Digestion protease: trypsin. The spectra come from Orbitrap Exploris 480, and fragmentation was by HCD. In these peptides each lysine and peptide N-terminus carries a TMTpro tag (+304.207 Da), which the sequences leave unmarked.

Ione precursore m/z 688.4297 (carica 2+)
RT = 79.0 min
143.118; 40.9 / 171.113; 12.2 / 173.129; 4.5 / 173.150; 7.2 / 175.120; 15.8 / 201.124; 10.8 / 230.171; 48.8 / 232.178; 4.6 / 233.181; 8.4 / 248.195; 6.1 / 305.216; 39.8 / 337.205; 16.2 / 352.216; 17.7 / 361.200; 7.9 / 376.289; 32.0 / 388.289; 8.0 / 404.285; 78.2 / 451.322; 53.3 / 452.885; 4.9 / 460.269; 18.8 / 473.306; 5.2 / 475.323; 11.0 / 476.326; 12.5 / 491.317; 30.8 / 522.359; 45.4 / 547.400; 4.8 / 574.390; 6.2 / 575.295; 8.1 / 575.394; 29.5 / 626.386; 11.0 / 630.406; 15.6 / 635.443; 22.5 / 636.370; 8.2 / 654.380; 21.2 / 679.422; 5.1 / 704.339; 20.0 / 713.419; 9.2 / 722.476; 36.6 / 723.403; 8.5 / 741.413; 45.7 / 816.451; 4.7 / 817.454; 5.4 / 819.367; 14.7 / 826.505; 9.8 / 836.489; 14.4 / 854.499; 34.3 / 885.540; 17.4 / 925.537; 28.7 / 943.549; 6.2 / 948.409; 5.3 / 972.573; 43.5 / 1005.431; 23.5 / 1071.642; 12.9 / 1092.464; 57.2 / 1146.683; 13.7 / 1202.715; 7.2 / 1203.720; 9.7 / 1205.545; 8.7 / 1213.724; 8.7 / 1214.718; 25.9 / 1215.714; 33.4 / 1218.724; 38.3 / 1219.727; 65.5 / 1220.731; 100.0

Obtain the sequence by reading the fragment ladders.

The precursor ion (m/z 688.4297, charge 2+) has a neutral mass of 1374.845 Da.

Take water plus a proton (19.018) as the start and read the y series from the C-terminus:
y1 451.322: +432.304 = K(+304.21)
y2 522.359: +71.037 = A
y3 635.443: +113.084 = L/I
y4 722.476: +87.033 = S
y5 885.540: +163.064 = Y
y6 972.573: +87.033 = S
The whole peptide (MH+) lies 403.28 above the last y ion, matching V with the terminal +304.21

Stepping through the b ions from the N-terminus, beginning from a proton (1.007):
b1 404.285: +403.278 = V with the terminal +304.21
b2 491.317: +87.032 = S
b3 654.380: +163.063 = Y
b4 741.413: +87.033 = S
b5 854.499: +113.086 = L/I
b6 925.537: +71.038 = A
Beyond the last b ion, up to the whole peptide (MH+, less water): 432.30 = K(+304.21)

Peptide: VSYSLAK | calculated mass: 1374.837 Da. Caveat: nothing in these steps tells L from I.

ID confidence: 99%
Fragment assignments: 305.216 intact tag; 376.289 a1; 404.285 b1; 451.322 y1; 473.306 b2-H2O; 491.317 b2; 522.359 y2; 626.386 a3; 635.443 y3; 636.370 b3-H2O; 654.380 b3; 679.422 precursor-H2O^2; 713.419 a4; 722.476 y4; 723.403 b4-H2O; 741.413 b4; 826.505 a5; 836.489 b5-H2O; 854.499 b5; 885.540 y5; 925.537 b6; 972.573 y6